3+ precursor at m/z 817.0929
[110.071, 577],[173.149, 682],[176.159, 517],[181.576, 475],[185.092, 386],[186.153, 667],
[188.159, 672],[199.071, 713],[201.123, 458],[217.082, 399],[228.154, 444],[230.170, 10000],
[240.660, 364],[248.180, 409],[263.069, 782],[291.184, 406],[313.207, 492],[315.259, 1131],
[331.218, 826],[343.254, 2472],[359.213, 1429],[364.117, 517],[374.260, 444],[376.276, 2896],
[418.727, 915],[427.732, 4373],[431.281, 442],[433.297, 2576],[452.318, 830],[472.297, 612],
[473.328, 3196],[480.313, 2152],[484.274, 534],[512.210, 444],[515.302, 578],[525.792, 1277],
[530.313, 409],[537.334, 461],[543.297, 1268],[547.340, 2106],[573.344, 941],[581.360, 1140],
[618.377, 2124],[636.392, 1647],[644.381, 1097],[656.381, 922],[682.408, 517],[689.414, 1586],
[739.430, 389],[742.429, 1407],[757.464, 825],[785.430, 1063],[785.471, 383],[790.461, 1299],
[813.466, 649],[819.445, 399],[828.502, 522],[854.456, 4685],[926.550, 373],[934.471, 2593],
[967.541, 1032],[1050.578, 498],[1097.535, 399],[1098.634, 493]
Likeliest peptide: (tmt)-LHTTGDLTM(ox)DTDLTAANGK(tmt) - 0.99
Modifications: a TMT 6/10/11-plex tag on the N-terminus, oxidation on M9 and a TMT 6/10/11-plex tag on K19; Formula: C97[13C]8H175N25[15N]2O37S; Monoisotopic mass: 2448.2572 Da; Error: -0.1 ppm; Share of listed intensity explained: 63%; Bonds covered: 13 of 18; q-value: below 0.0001; Protein: Heat shock 70 kDa protein 12A (Hspa12a, Q8K0U4); Location: 143-161; Precursor neutral mass: 2448.257 Da
Peak identities:
110.07,H immonium
199.07,DT-H2O internal
217.08,DT internal
230.17,tag ion
240.66,b2++
263.07,M(ox)D internal
291.18,b3++
315.26,a1+
343.25,b1+
364.12,TM(ox)D internal
376.28,y1+
418.73,b6-H2O++
427.73,b6++
433.30,y2+
452.32,a2+
480.31,b2+
484.27,b7++
525.79,b8-H2O++
530.31,y3-NH3+
547.34,y3+
581.36,b3+
618.38,y4+
682.41,b4+
689.41,y5+
739.43,b5+
790.46,y6+
854.46,b6+
967.54,b7+
1050.58,b8-H2O+

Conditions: Derived from Mus musculus. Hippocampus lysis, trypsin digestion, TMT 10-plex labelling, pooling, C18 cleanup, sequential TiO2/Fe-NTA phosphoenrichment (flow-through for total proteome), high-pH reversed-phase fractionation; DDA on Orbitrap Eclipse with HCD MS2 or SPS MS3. Recorded for this sample: strain: C57BL/6J background; material: hippocampus; time: postnatal day 20; extract: total proteome (phospho-enrichment flow-through), high-pH reversed-phase fraction; tmt mix: 5 control and 5 Ndr1/2 double knockout hippocampi; fraction: high-pH fraction 4. Enzyme used for proteolysis: trypsin. Instrument: Orbitrap Eclipse (fragmentation by HCD).